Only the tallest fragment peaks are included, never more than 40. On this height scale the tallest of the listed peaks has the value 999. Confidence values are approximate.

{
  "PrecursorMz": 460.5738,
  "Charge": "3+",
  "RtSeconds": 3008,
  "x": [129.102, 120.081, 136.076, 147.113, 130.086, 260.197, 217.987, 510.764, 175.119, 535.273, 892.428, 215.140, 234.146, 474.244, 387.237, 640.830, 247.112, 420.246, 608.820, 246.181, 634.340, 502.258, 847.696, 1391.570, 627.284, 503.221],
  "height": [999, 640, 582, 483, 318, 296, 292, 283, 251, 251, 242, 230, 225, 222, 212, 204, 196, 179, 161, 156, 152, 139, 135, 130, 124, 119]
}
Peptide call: VM(+15.99)IKEEVDSSVK
P(correct): 0.99
PTMs: oxidation on M2 | Bonds covered: 9 of 11 | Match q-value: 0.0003 | Protein match: SPATS2-like protein (SPATS2L, Q9NUQ6) | Position in protein: 240-251
Fragment assignments:
147.113  y1
246.181  y2
420.246  y4
535.273  y5
634.340  y6
892.428  y8
510.764  y9 2+
640.830  y11 2+
247.112  b2
129.102  y1-H2O
130.086  y1-NH3

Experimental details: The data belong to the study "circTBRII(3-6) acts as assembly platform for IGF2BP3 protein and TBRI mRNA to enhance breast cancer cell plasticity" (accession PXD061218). Taxonomy: Homo sapiens. Sample conditions: strain: MDA-MB-231; material: cell lysate; extract: RNA pull-down with biotinylated antisense probe, on-bead tryptic digest. The peptides come from proteins digested with trypsin. Peptides were fragmented with HCD and the spectra were recorded on Orbitrap Exploris 480.